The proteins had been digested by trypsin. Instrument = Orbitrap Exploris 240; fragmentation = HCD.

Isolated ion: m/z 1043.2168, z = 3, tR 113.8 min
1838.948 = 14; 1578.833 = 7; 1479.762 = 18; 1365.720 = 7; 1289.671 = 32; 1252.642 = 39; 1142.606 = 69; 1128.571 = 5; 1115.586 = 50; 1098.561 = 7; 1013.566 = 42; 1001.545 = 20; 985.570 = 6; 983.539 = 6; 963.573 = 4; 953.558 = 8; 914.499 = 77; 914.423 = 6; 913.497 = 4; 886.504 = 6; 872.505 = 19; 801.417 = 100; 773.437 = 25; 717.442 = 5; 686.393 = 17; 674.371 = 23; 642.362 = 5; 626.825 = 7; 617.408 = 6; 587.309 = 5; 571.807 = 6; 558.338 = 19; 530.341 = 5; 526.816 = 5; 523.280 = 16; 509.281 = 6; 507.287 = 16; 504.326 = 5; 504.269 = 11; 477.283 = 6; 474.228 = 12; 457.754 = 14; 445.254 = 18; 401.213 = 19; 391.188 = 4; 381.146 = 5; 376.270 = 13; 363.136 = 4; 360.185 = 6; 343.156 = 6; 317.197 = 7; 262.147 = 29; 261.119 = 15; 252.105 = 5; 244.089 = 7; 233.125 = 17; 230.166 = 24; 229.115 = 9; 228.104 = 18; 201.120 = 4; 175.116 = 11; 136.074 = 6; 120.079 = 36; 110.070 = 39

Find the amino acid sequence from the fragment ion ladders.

The precursor at m/z 1043.2168, charge 3+, has a neutral mass of 3126.629 Da.

y ladder (C-terminus first), start = water + proton (19.018):
y1 175.116: +156.098 = R
y2 262.147: +87.031 = S
y3 391.188: +129.041 = E
y4 504.269: +113.081 = L/I
y6 674.371: +170.102 = a gap that may be A + V, or G + L/I (this step gives no order)
y7 773.437: +99.066 = V
y8 872.505: +99.068 = V
y9 1001.545: +129.040 = E
y10 1115.586: +114.041 = N
y11 1252.642: +137.056 = H
y12 1365.720: +113.078 = L/I
y13 1479.762: +114.042 = N
y14 1578.833: +99.071 = V
y16 1838.948: +260.115 = a gap that may be L/I + M(+15.99), or P + Y (this step gives no order)
Gap from the last y ion to MH+: 1288.69 = residues left unassigned

b series read N-terminus first; origin at a proton (1.007):
b1 317.197: +316.190 = S with the terminal +229.16
b2 445.254: +128.057 = Q
b3 558.338: +113.084 = L/I
b4 686.393: +128.055 = Q
b5 801.417: +115.024 = D
b6 914.499: +113.082 = L/I
b7 1013.566: +99.067 = V
b8 1142.606: +129.040 = E
b9 1289.671: +147.065 = F

Combined: (tmt)-SQLQDLVEF<260.115>VNLHNEVV<170.102>LESR. These steps give only the mass of each gap. Mass does not tell L from I, so L stands for either.

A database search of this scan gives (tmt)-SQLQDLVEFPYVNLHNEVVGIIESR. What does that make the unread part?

260.115: PY, 260.116 by calculation
170.102: GI, 170.106 by calculation
The whole peptide comes to 3126.655 Da, against 3126.629 measured.

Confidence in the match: firm, 99%
Annotation: [(801.417, "b5"), (914.499, "b6"), (1142.606, "b8"), (1115.586, "y10"), (1013.566, "b7"), (110.070, "immonium H"), (1252.642, "y11"), (120.079, "immonium F"), (1289.671, "b9"), (262.147, "y2"), (773.437, "y7"), (230.166, "whole tag"), (674.371, "y6"), (1001.545, "y9"), (872.505, "y8"), (558.338, "b3"), (445.254, "b2"), (1479.762, "y13"), (233.125, "int. PY-CO"), (686.393, "b4"), (261.119, "int. PY"), (1838.948, "y16"), (474.228, "int. PYVN"), (504.269, "y4"), (175.116, "y1"), (229.115, "int. DL"), (1365.720, "y12"), (626.825, "y11++"), (1098.561, "y10-NH3"), (1578.833, "y14"), (317.197, "b1"), (244.089, "int. QD"), (136.074, "immonium Y"), (886.504, "a6"), (985.570, "a7"), (343.156, "int. NEV"), (360.185, "int. PYV"), (983.539, "y9-H2O"), (381.146, "int. HNE"), (252.105, "int. HN"), (587.309, "int. PYVNL"), (530.341, "a3"), (391.188, "y3"), (363.136, "int. HNE-H2O"), (201.120, "int. DL-CO")]